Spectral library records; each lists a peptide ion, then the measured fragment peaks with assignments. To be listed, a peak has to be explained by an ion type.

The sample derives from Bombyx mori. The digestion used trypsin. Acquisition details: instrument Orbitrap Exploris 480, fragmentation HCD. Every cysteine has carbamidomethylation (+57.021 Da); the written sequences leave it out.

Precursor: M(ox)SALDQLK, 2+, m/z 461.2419
101.072:15 (Imm-Q)
104.054:100 (Imm-M)
129.103:87 (y1-H2O)
130.087:61 (y1-NH3)
147.114:77 (y1)
171.078:8 (b2-CH4SO)
207.082:18 (a2)
235.076:20 (b2)
260.198:22 (y2)
306.114:9 (b3)
357.179:15 (int. LDQ)
371.233:13 (y3-NH3)
378.718:8 (y7-H2O^2)
388.260:10 (y3)
503.285:41 (y4)
616.371:35 (y5)
687.404:34 (y6)
Conf.: near certain

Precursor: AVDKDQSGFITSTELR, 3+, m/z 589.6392
158.093:5 (y1-NH3)
171.114:14 (b2)
175.121:26 (y1)
187.145:7 (int. IT-CO)
189.087:5 (int. TS)
197.129:5 (int. IT-H2O)
215.140:13 (int. IT)
216.098:4 (int. QS)
243.137:4 (int. EL)
244.132:6 (int. DK)
271.178:5 (y2-NH3)
288.205:23 (y2)
417.251:6 (y3)
518.298:17 (y4)
529.264:5 (b5)
605.330:44 (y5)
688.366:6 (y6-H2O)
706.378:100 (y6)
801.373:18 (b8)
819.464:27 (y7)
920.459:6 (a9)
930.430:5 (b9-H2O)
948.449:26 (b9)
966.542:4 (y8)
Conf.: near certain